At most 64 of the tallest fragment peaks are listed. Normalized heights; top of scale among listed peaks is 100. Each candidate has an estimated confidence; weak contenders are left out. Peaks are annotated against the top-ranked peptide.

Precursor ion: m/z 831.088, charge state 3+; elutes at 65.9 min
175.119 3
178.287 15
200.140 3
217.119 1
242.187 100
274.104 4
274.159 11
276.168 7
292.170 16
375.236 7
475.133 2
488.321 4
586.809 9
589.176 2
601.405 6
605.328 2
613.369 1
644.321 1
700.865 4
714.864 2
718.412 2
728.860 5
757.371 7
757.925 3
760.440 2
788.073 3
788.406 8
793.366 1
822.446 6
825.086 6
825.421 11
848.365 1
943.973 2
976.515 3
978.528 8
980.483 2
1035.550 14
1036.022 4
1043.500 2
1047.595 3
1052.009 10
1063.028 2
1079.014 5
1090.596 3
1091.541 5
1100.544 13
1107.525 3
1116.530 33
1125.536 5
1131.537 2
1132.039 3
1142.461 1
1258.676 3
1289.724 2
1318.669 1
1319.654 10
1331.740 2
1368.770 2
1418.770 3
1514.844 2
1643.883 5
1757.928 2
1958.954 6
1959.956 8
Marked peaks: 175.119 y1, 605.328 y5, 718.412 y6, 978.528 y8, 1035.550 y9, 586.809 y10^2, 644.321 y11^2, 700.865 y12^2, 613.369 b5, 760.440 b6, 976.515 b8, 1091.541 b9, 1319.654 b11, 728.860 b12^2, 757.371 b13^2, 943.973 b16^2, 1052.009 b18^2, 1043.500 b18-17^2, 825.086 p-18^3, 825.421 p-17^3
Proposed sequence: RIETLFTN(+0.98)DLDHGPYISETLR
ID confidence: 95%
Share of listed intensity explained: 25% | Backbone bonds with an ion: 12 of 20 | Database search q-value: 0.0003 | Organism: Escherichia coli

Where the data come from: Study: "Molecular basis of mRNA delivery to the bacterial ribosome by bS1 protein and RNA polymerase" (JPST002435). Organism(s): Escherichia coli. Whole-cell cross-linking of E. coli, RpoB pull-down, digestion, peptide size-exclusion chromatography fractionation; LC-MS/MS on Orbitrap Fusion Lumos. Sample conditions: fraction: peptide SEC fraction 8. The digest was prepared with trypsin. Data were collected with HCD fragmentation on Orbitrap Fusion Lumos.